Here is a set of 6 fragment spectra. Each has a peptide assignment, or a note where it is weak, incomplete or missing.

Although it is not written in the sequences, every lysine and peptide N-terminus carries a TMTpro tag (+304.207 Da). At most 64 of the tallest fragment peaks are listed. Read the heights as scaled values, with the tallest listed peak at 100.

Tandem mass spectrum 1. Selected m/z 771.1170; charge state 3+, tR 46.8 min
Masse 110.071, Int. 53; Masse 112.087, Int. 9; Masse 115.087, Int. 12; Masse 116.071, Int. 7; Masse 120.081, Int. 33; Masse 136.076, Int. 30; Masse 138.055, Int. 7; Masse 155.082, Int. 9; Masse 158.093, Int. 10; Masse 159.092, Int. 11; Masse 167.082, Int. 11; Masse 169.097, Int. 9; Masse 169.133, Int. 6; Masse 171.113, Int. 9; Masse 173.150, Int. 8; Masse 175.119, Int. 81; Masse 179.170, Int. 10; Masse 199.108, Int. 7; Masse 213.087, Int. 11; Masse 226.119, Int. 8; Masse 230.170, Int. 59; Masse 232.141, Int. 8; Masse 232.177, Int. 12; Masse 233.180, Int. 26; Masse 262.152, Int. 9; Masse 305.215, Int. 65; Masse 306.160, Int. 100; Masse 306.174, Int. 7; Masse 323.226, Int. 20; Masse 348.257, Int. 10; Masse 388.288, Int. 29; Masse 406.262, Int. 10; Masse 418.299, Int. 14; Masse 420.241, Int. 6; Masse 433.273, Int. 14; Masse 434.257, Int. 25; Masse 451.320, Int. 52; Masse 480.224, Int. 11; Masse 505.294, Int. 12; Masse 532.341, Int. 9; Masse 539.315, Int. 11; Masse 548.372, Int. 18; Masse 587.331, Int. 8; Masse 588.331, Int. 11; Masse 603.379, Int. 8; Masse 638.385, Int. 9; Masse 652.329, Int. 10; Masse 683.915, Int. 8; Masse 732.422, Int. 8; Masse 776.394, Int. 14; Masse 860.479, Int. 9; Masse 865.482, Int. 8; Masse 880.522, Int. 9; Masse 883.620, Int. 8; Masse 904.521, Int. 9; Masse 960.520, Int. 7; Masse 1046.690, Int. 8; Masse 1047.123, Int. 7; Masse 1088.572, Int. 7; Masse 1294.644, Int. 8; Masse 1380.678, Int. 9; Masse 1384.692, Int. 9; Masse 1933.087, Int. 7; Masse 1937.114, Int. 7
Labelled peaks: 451.320 (y(1)); 883.620 (y(2)); 1046.690 (y(3)); 434.257 (b(1)); 505.294 (b(2)); 652.329 (b(3)); 588.331 (b(3)-CH4SO); 776.394 (b(5)-CH4SO); 960.520 (b(7)-CH4SO); 1088.572 (b(8)-CH4SO); 406.262 (a(1)); 136.076 (imm Y); 305.215 (intact tag)
Call: EAM(+15.99)MGLAQLYKK (prob. 45%) or EAM(+15.99)MGLAQIYKK (prob. 45%)
Neutral mass: 2310.329 Da

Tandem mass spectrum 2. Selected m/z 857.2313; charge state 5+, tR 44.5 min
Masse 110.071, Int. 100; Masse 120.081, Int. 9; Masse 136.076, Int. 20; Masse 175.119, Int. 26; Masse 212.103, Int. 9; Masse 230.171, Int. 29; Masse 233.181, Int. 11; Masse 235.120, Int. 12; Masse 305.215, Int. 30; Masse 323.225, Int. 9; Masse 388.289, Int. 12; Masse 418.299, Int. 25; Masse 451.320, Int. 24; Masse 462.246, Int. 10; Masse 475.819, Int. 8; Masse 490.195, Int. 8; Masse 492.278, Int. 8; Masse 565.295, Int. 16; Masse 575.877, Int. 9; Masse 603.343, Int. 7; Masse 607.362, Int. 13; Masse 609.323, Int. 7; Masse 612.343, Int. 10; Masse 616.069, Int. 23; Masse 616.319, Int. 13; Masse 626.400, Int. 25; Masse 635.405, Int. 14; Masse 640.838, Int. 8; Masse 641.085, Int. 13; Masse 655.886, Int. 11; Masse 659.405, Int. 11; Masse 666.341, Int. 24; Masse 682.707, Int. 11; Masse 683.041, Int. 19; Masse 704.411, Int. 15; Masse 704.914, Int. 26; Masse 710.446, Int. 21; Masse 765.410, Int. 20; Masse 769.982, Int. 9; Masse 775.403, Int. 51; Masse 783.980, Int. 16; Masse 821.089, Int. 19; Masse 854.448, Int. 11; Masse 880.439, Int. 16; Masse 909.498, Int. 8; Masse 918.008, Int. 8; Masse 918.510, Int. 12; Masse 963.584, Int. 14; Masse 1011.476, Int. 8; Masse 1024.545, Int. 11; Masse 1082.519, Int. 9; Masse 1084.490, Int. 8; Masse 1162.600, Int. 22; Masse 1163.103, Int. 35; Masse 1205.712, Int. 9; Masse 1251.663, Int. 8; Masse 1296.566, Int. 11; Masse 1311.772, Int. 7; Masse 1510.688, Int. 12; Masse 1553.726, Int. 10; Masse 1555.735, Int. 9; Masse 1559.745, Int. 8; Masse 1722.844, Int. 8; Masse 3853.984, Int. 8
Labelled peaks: 175.119 (y(1)); 565.295 (y(5)); 666.341 (y(6)); 765.410 (y(7)); 880.439 (y(8)); 1011.476 (y(9)); 1082.519 (y(10)); 1510.688 (y(15)); 1722.844 (y(17)); 918.008 (b(14)++); 612.343 (b(14)+++); 682.707 (b(16)+++); 1162.600 (b(18)++); 775.403 (b(18)+++); 821.089 (b(19)+++); 1024.545 (b(26)+++); 909.498 (b(14)-NH3++); 212.103 (PN internal); 490.195 (PNYD internal); 110.071 (imm H); 120.081 (imm F); 136.076 (imm Y); 305.215 (intact tag); 683.041 (b(16)+++ isotope); 918.510 (b(14)++ isotope); 1163.103 (b(18)++ isotope)
Call: TFRTERPVNSAALSPNYDHVVLGGGQEAMDVTTTSTR (prob. 90%)
Matched intensity: 51%; Species: Homo sapiens; Neutral mass: 4281.120 Da

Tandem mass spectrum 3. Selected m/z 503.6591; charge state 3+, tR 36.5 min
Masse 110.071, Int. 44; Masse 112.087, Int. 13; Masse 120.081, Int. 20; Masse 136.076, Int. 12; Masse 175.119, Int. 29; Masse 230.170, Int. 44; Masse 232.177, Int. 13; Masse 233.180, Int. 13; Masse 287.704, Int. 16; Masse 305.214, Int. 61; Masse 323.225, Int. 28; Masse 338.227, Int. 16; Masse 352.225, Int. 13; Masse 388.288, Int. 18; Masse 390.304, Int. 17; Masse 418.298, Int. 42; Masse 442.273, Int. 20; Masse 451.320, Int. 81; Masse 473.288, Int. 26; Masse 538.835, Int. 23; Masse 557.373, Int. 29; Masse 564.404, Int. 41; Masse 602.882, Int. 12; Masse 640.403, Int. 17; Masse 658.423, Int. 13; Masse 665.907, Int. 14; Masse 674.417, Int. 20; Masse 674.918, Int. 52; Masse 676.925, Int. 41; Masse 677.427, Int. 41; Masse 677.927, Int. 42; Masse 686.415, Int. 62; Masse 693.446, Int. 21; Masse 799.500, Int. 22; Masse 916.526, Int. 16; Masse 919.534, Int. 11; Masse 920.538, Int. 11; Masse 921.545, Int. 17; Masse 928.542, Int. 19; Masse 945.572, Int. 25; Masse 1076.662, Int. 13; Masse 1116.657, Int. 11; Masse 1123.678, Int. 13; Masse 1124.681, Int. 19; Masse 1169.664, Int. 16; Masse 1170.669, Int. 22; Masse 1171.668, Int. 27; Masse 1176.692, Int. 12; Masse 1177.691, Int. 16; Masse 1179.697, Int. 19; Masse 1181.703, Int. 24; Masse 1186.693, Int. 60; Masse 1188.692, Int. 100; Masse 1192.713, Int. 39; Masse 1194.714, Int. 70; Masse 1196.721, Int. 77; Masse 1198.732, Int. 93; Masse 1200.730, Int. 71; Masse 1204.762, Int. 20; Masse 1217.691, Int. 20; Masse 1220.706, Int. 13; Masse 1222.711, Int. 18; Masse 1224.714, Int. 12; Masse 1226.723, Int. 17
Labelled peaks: 451.320 (y(1)); 564.404 (y(2)); 693.446 (y(3)); 418.298 (b(1)); 287.704 (b(2)++); 352.225 (b(3)++); 945.572 (b(5)); 473.288 (b(5)++); 557.373 (b(2)-NH3); 686.415 (b(3)-NH3); 799.500 (b(4)-NH3); 928.542 (b(5)-NH3); 390.304 (a(1)); 112.087 (imm R-NH3); 305.214 (intact tag)
Call: LREIELK (prob. 45%) or IREIELK (prob. 45%)
Neutral mass: 1507.955 Da

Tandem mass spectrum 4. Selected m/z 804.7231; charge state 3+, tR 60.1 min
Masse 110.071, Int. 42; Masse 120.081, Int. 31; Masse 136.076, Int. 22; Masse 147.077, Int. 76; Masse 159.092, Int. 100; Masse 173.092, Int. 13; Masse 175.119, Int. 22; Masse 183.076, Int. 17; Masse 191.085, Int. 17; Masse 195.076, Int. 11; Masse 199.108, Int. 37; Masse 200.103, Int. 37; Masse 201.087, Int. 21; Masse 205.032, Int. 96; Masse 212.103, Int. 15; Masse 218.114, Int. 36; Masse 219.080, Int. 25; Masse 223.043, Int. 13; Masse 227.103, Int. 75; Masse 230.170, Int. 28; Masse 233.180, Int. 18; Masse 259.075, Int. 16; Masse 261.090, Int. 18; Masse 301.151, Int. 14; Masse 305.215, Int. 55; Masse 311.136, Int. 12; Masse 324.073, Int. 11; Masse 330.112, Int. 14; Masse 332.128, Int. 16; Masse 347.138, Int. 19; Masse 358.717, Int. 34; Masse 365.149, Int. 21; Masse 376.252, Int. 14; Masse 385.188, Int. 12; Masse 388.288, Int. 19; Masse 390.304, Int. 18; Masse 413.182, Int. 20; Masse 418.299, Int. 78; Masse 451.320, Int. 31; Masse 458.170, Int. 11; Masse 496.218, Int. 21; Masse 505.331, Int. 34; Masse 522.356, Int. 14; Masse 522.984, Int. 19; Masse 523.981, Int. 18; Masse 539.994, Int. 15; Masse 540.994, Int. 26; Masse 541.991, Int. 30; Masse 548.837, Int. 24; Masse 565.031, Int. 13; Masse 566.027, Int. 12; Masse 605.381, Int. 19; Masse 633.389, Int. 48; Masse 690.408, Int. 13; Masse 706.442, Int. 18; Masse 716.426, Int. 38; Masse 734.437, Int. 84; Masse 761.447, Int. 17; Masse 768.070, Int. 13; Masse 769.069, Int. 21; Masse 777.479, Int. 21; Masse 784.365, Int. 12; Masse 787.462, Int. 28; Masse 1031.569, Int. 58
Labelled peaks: 147.077 (y(1)); 218.114 (y(2)); 365.149 (y(3)); 418.299 (b(1)); 505.331 (b(2)); 633.389 (b(3)); 734.437 (b(4)); 1031.569 (b(7)); 200.103 (y(2)-H2O); 201.087 (y(2)-NH3); 301.151 (y(3)-CH4SO); 347.138 (y(3)-H2O); 716.426 (b(4)-H2O); 787.462 (b(5)-H2O); 390.304 (a(1)); 706.442 (a(4)); 332.128 (AME internal); 413.182 (PEW internal); 159.092 (imm W); 305.215 (intact tag)
Call: ISQTAPEWTAQAMEAQM(+15.99)AQ (prob. 65%) or ISQTAPEWTAQAM(+15.99)EAQMAQ (prob. 25%)
Species: Homo sapiens; Neutral mass: 2411.147 Da

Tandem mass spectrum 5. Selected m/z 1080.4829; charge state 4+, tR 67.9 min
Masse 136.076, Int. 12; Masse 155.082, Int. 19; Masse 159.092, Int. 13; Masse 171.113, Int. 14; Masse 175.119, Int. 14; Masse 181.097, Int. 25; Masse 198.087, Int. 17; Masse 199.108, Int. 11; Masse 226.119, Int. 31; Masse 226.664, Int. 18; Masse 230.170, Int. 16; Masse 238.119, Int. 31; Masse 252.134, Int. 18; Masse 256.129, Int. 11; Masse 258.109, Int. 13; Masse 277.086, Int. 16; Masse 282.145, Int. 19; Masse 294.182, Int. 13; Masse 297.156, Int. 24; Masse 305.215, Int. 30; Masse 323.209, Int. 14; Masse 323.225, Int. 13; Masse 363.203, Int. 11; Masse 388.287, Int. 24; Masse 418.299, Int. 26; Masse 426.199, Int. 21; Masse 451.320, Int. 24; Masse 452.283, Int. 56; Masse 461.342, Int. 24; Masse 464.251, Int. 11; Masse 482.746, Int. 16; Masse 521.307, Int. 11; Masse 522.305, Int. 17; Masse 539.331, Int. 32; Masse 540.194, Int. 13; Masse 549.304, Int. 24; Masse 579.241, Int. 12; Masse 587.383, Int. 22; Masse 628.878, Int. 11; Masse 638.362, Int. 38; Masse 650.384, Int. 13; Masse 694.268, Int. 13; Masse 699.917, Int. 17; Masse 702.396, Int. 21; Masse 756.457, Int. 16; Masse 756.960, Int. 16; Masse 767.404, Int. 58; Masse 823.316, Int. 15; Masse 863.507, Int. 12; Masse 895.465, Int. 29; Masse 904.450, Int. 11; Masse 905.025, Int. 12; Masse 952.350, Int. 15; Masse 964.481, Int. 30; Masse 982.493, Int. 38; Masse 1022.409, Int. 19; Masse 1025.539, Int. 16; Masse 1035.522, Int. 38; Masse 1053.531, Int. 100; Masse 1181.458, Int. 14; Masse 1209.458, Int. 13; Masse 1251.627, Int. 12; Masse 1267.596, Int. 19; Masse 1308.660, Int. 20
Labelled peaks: 540.194 (y(5)); 1022.409 (y(10)); 452.283 (b(1)); 638.362 (b(2)); 767.404 (b(3)); 895.465 (b(4)); 982.493 (b(5)); 1053.531 (b(6)); 1251.627 (b(8)); 1308.660 (b(9)); 964.481 (b(5)-H2O); 1035.522 (b(6)-H2O); 1025.539 (a(6)); 226.119 (GAP internal); 238.119 (SAP-H2O internal); 252.134 (GPP internal); 256.129 (SAP internal); 258.109 (EGA internal); 294.182 (PPV internal); 297.156 (PQA internal); 426.199 (PQAE internal); 549.304 (PTGPPV internal); 579.241 (PGPPDD internal); 159.092 (imm W); 305.215 (intact tag)
Call: FWEQSAPTGPPVSTPGPPDDDEEEGAPTTPQAEGAM(+15.99)ESS (prob. 90%)
Matched intensity: 52%; Species: Homo sapiens; Neutral mass: 4317.902 Da

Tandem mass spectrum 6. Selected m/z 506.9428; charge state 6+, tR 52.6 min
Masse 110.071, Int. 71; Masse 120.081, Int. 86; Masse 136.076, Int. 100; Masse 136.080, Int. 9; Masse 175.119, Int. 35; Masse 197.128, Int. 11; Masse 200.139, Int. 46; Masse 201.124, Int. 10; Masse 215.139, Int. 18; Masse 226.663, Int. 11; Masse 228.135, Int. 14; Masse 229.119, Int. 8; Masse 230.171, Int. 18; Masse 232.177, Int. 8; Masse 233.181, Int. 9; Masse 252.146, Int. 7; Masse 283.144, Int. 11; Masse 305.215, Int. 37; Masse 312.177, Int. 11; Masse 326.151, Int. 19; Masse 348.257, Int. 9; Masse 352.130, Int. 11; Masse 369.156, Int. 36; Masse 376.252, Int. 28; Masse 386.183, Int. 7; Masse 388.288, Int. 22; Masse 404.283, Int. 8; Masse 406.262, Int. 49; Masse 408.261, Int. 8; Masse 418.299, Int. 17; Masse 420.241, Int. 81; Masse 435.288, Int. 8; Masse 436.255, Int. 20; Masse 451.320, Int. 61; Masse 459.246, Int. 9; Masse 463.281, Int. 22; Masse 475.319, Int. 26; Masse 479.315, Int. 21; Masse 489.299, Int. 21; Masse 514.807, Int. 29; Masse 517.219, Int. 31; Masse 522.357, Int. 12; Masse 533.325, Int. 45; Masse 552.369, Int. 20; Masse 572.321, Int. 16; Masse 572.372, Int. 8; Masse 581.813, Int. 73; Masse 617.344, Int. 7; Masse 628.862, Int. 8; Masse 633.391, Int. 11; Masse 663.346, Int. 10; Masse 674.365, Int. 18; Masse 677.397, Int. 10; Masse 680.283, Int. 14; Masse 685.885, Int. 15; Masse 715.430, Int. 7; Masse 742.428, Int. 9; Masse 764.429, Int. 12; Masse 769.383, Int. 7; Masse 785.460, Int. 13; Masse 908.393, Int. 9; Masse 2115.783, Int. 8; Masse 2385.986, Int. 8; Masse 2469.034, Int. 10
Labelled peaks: 175.119 (y(1)); 312.177 (y(2)); 459.246 (y(3)); 514.807 (y(5)++); 572.321 (y(6)++); 628.862 (y(7)++); 685.885 (y(8)++); 742.428 (y(9)++); 420.241 (b(1)); 533.325 (b(2)); 581.813 (b(7)++); 663.346 (b(8)++); 200.139 (IN-CO internal); 201.124 (VE-CO internal); 228.135 (IN internal); 229.119 (VE internal); 517.219 (NRMD internal); 110.071 (imm H); 120.081 (imm F); 136.076 (imm Y); 305.215 (intact tag)
Call: DLINRMDYVEINIDHKFHR (prob. 99%)
Matched intensity: 53%; Species: Homo sapiens; Neutral mass: 3035.613 Da

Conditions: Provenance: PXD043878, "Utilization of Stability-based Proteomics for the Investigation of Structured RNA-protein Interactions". Sample organism: Homo sapiens. The sample: strain: LNCaP; material: nuclear lysate. enzyme=trypsin. MS/MS on Orbitrap Exploris 480, fragmentation by HCD.